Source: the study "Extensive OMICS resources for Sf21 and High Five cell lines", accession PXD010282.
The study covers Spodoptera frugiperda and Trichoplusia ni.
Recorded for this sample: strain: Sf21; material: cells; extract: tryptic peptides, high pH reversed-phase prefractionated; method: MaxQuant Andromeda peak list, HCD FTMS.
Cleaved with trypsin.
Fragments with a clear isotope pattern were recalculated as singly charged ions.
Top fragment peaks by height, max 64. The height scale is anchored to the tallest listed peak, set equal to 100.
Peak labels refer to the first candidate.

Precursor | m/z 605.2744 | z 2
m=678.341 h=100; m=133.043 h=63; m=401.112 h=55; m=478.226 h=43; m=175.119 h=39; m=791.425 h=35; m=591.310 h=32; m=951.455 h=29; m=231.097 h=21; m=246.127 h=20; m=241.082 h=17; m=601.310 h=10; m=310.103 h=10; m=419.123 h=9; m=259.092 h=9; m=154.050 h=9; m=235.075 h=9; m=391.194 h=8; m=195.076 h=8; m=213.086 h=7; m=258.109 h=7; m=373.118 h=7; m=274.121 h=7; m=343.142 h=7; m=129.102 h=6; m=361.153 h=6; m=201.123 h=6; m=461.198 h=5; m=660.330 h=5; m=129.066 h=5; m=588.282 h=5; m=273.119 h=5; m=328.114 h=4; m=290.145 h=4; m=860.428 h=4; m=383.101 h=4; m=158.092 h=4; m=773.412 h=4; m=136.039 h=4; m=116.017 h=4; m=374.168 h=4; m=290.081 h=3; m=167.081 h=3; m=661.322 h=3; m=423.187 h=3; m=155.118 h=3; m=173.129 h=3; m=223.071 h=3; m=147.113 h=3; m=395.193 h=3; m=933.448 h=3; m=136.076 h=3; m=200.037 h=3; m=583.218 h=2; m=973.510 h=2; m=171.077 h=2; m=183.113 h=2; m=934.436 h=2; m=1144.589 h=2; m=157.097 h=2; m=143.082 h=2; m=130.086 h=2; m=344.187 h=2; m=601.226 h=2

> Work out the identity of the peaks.
133.043 immonium C(cam); 158.092 y1-NH3; 173.129 int. LS-CO; 175.119 y1; 183.113 int. LS-H2O; 201.123 int. LS; 231.097 a2; 241.082 b2-H2O; 246.127 int. C(+57.02)L-CO; 259.092 b2; 273.119 y2-NH3; 274.121 int. C(+57.02)L; 290.081 int. EC(+57.02); 290.145 y2; 343.142 int. C(+57.02)LS-H2O; 361.153 int. C(+57.02)LS; 374.168 y3-NH3; 391.194 y3; 401.112 b3-H2O; 419.123 b3; 461.198 y4-NH3; 478.226 y4; 591.310 y5; 601.226 b5-H2O; 660.330 y6-H2O; 678.341 y6; 773.412 y7-H2O; 791.425 y7; 933.448 y8-H2O; 934.436 y8-NH3; 951.455 y8

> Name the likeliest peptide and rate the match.
EEC(+57.02)LSLSTDR (confident, 99%)

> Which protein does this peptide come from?
Synapse-associated protein of 47 kDa isoform X1 (LOC118277781, A0A9R0ES29, Spodoptera frugiperda), residues 247 to 256 (other genes whose proteins hold it: 2).

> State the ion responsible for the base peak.
Ion: y6. m/z: 678.341. Corresponds to the last 6 residues (SLSTDR), charge 1+.

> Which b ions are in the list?
b2 and b3.